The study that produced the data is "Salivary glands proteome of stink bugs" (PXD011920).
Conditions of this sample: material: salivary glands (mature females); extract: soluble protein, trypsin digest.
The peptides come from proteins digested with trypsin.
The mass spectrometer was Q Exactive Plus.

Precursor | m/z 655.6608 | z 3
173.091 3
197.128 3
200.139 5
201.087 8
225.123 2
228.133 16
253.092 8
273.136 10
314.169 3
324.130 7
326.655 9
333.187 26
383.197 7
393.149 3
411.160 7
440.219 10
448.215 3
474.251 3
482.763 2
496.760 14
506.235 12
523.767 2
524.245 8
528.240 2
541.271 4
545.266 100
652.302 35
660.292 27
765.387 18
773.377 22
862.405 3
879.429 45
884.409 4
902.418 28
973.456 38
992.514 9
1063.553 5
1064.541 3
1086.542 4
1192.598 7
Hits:
  DHASIQLNIAEIDPDTGR (0.99)
Modified residues: none | Elemental formula: C82H133N25O31 | Cleavages seen: 14 of 17
Explained peaks: 173.091 = AE-CO internal, 200.139 = LN-CO internal, 201.087 = AE internal, 228.133 = LN internal, 253.092 = b(2), 273.136 = y(5)²⁺, 314.169 = IAE internal, 324.130 = b(3), 326.655 = b(6)²⁺, 333.187 = y(3), 383.197 = b(7)²⁺, 393.149 = b(4)-H2O, 411.160 = b(4), 440.219 = b(8)²⁺, 448.215 = y(4), 496.760 = b(9)²⁺, 506.235 = b(5)-H2O, 523.767 = b(10)-NH3²⁺, 524.245 = b(5), 528.240 = y(5)-NH3, 545.266 = y(5), 652.302 = b(6), 660.292 = y(6), 765.387 = b(7), 773.377 = y(7), 862.405 = b(8)-NH3, 879.429 = b(8), 884.409 = y(8)-H2O, 902.418 = y(8), 973.456 = y(9), 992.514 = b(9), 1063.553 = b(10), 1086.542 = y(10), 1192.598 = b(11)